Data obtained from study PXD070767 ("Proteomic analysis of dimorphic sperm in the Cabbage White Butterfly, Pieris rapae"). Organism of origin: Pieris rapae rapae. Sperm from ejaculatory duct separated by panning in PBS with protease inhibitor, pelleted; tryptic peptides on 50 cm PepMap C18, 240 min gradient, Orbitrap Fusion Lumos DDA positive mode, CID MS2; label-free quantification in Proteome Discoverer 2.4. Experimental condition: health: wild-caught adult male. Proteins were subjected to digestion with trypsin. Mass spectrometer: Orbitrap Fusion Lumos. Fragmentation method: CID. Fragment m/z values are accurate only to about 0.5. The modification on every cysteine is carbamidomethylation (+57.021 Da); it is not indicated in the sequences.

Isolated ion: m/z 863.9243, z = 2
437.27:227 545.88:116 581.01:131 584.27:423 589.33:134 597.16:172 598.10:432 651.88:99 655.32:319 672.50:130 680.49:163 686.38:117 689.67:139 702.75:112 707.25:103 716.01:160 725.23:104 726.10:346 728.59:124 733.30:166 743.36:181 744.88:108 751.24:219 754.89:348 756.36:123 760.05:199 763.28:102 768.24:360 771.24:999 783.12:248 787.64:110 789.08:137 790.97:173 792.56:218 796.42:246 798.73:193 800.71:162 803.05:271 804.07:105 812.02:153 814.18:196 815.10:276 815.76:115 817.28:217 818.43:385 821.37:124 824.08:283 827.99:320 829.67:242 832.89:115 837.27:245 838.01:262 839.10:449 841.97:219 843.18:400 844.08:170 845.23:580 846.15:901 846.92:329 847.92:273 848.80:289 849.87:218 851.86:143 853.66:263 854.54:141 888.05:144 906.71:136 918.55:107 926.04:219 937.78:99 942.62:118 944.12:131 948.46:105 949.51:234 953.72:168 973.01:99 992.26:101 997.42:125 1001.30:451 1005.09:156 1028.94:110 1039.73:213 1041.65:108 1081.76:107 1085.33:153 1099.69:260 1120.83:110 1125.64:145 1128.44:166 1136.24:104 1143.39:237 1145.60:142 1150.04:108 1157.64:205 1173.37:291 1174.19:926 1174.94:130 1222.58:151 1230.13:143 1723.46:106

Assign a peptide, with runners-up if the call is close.
DAPLSDMSALAAFYVR [0.99]

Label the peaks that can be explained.
y3 437.27
b6-H2O 581.01
y4 584.27
y5 655.32
y6 726.10
y14²⁺ 771.24
b8 817.28
y7-H2O 821.37
y7 839.10
b9 888.05
y9 997.42
b10 1001.30
y10 1128.44
b12 1143.39

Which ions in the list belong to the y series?
y3, y4, y5, y6, y7, y9, y10 and y14.

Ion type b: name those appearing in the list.
b8, b9, b10 and b12.

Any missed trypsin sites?
It has none.